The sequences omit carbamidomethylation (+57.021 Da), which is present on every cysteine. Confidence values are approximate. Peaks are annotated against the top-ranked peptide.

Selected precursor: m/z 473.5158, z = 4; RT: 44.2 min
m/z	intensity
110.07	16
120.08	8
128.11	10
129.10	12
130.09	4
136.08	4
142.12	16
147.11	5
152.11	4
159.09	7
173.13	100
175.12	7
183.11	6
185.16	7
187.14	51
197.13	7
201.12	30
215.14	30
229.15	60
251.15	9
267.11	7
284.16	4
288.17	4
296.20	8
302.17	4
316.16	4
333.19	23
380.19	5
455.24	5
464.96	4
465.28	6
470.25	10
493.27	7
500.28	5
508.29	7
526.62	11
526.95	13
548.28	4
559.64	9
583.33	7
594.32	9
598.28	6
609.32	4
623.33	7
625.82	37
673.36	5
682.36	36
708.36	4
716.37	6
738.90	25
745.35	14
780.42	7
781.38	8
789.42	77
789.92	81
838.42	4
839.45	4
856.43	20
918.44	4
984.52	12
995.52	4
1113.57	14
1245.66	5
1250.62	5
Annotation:
147.11	y_1 +K
333.19	y_2 +W
470.25	y_3 +H
583.33	y_4 +L
856.43	y_7 +GSE
984.52	y_8 +K
1113.57	y_9 +E
1250.62	y_10 +H
625.82	y_10²⁺
682.36	y_11²⁺ +I
455.24	y_11³⁺
738.90	y_12²⁺ +I
789.42	y_13²⁺ +T
526.62	y_13³⁺
559.64	y_14³⁺ +V
215.14	b_2 +IT
129.10	y_1-H2O
130.09	y_1-NH3
316.16	y_2-NH3
838.42	y_7-H2O
548.28	y_9-H2O²⁺
673.36	y_11-H2O²⁺
780.42	y_13-H2O²⁺
197.13	b_2-H2O
296.20	b_3-H2O
187.14	a_2
173.13	internal TV-CO
183.11	internal TV-H2O
201.12	internal TV
251.15	internal IH
267.11	internal HE
284.16	internal TVT-H2O
302.17	internal TVT
380.19	internal IHE
465.28	internal TIIH
508.29	internal IHEK
110.07	imm(H)
159.09	imm(W)
526.95	y_13³⁺ isotope
789.92	y_13²⁺ isotope
Plausible peptides:
  ITVTIIHEKGSELHWK (firm)
Elemental formula: C87H139N23O24; Intensity explained: 77%; Source protein: Kinesin-like protein KIF1B (KIF1B, O60333); Position in protein: 1294-1309; Residues the ladder does not order: I1-T2, G10-E12

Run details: The biological source of the sample is Homo sapiens. Proteolysis was carried out with trypsin. Fragmentation by HCD.